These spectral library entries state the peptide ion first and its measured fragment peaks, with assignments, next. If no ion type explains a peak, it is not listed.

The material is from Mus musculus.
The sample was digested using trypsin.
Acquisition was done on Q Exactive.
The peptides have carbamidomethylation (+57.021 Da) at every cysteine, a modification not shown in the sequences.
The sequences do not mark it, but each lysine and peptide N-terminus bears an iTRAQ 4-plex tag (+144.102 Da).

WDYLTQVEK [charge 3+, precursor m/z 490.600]
101.071	12	Q immonium
102.055	5	E immonium
136.076	39	Y immonium
145.108	28	cleaved tag
159.092	7	W immonium
201.123	6	int VE-CO
212.103	6	int TQ-H2O
229.118	3	int VE
230.113	11	int TQ
291.215	100	y1
315.190	11	y4-H2O^2+
331.189	9	b1
402.247	42	y2-H2O
420.257	63	y2
422.255	5	y6-H2O^2+
446.215	86	b2
519.326	46	y3
581.284	34	a3
609.279	85	b3
629.372	4	y4-H2O
630.360	24	y4-NH3
647.385	5	y4
694.369	9	a4
722.364	25	b4
748.431	3	y5
805.400	24	b5-H2O
Confidence: 0.99

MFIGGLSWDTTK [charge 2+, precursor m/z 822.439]
120.081	16	F immonium
145.108	77	cleaved tag
159.092	15	W immonium
228.134	9	int IGG
246.123	4	int SW-CO
248.154	30	a1
274.118	8	int SW
276.150	70	b1
291.215	79	y1
315.166	6	int GGLS
374.252	8	y2-H2O
389.145	6	int SWD
392.262	56	y2
395.223	14	a2
423.218	62	b2
475.298	8	y3-H2O
493.310	100	y3
508.308	25	a3
536.303	27	b3
590.326	7	y4-H2O
593.324	16	b4
608.337	38	y4
650.346	27	b5
735.431	7	a6
763.427	10	b6
794.416	25	y5
832.452	7	b7-H2O
850.462	4	b7
863.436	7	y6-H2O
881.448	33	y6
994.534	8	y7
1051.553	9	y8
1090.570	8	y9-H2O
1108.576	48	y9
1151.567	5	b9
1221.658	12	y10
1368.725	12	y11
Confidence: 0.99

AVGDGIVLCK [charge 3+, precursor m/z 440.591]
133.043	3	C(cam) immonium
145.108	35	cleaved tag
188.151	6	a1
216.146	19	b1
274.187	21	y1-NH3
287.220	5	a2
291.215	62	y1
315.215	16	b2
372.236	7	b3
434.217	6	y2-NH3
451.246	81	y2
459.270	4	a4
487.263	33	b4
544.285	100	b5
564.330	41	y3
629.375	21	a6
657.369	32	b6
663.399	9	y4
756.439	5	b7
Confidence: 0.99